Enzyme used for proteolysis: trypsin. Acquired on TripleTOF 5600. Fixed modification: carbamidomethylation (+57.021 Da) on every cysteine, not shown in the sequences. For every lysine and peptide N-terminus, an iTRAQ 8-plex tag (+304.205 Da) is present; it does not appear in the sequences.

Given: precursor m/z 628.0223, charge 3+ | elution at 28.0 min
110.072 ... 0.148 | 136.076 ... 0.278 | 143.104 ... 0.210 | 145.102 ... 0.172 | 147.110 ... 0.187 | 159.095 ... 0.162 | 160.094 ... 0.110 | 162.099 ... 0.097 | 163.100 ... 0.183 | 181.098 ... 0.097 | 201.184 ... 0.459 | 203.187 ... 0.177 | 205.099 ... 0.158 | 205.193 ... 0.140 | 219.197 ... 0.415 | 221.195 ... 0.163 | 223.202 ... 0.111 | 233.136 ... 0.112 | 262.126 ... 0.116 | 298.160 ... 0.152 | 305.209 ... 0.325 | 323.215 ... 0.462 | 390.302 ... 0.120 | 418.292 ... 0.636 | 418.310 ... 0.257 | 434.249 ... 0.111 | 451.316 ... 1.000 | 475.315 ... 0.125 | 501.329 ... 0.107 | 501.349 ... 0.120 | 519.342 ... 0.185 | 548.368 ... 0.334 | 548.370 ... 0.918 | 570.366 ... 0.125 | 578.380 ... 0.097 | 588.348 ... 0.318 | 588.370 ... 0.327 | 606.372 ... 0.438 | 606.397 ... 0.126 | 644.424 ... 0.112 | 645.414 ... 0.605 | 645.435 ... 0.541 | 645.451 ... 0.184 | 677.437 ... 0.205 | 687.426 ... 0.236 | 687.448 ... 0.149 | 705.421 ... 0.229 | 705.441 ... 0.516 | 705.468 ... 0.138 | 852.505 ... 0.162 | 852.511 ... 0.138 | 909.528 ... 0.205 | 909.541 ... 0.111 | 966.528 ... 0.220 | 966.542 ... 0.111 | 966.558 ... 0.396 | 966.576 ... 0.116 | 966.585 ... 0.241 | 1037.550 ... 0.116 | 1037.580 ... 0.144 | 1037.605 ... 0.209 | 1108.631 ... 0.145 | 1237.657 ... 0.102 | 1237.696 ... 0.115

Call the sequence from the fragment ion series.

For precursor m/z 628.0223 and charge 3+: neutral mass 1881.045 Da.

y series, C-terminal residue first, counted from water plus a proton (19.018):
y1 451.316: +432.298 = K(+304.21)
y2 548.370: +97.054 = P
y3 645.414: +97.044 = P
Taking the last y ion from MH+ leaves 1236.64 = an open gap

We read the b series from the N-terminus, starting from a proton (1.007):
b1 418.292: +417.285 = L/I with the terminal +304.21
b2 519.342: +101.050 = T
b3 606.372: +87.030 = S
b4 705.441: +99.069 = V
b5 852.511: +147.070 = F
b6 909.528: +57.017 = G
b7 966.558: +57.030 = G
b8 1037.605: +71.047 = A
b9 1108.631: +71.026 = A
b10 1237.657: +129.026 = E
Mass difference, last b ion to MH+ minus H2O: 626.38 = an open gap

It matches LTSVFGGAAEPPK, which is 1881.082 Da by calculation. Caveat: nothing in these steps tells L from I.

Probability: 0.99
Ion assignments: y1 at 451.32, y2 at 548.37, b1 at 418.29, y3 at 645.41, b4 at 705.44, y3^2+ at 323.22, b3 at 606.37, b7 at 966.56, b3-H2O at 588.37, tag ion at 305.21, b4-H2O at 687.43, b8 at 1037.61, b6 at 909.53, b2 at 519.34, b9 at 1108.63, b5 at 852.51, a1 at 390.30, b2-H2O at 501.33, b10 at 1237.66, a3 at 578.38